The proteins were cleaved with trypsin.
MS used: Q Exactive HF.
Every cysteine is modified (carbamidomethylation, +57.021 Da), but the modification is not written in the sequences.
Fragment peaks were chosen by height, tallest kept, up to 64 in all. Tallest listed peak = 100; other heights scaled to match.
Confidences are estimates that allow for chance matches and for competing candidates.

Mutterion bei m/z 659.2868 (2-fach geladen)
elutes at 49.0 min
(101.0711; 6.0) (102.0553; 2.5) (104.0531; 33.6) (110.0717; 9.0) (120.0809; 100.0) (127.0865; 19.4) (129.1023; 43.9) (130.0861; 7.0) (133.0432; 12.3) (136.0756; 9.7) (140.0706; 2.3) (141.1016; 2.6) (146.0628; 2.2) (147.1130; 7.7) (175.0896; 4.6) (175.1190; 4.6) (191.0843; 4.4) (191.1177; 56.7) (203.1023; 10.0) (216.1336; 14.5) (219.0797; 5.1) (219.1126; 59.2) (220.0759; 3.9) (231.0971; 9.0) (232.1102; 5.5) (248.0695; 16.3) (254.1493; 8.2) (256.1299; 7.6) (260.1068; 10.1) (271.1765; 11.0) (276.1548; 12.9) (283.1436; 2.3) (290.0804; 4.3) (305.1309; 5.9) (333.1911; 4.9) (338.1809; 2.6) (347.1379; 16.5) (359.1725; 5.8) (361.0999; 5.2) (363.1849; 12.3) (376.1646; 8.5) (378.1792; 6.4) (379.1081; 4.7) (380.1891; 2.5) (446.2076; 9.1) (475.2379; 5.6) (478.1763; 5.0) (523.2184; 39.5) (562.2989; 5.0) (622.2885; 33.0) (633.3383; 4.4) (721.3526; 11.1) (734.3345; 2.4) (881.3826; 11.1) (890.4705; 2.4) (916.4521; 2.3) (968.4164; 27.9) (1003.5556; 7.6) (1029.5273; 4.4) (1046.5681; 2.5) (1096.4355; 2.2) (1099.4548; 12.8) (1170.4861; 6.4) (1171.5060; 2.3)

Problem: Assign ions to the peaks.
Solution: 102.0553 [E immonium], 104.0531 [M immonium], 120.0809 [F immonium], 133.0432 [C(cam) immonium], 191.0843 [int(MS-CO)], 191.1177 [a2], 216.1336 [int(SK)], 219.0797 [int(MS)], 219.1126 [b2], 220.0759 [int(SC-CO)], 232.1102 [int(CV-CO)], 248.0695 [int(SC)], 260.1068 [int(CV)], 276.1548 [y2], 347.1379 [int(SCV)], 359.1725 [int(CVV)], 361.0999 [int(MSC-H2O)], 363.1849 [y3], 376.1646 [int(CSK)], 379.1081 [int(MSC)], 446.2076 [int(SCVV)], 478.1763 [int(MSCV)], 523.2184 [y4], 622.2885 [y5], 721.3526 [y6], 881.3826 [y7], 968.4164 [y8], 1099.4548 [y9], 1170.4861 [y10]

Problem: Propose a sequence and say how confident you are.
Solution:
1) FAMSCVVCSKE: 0.99

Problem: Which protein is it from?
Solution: Uncharacterized protein (DPMN_066041, A0A9D4BUP2), residues 223 to 233.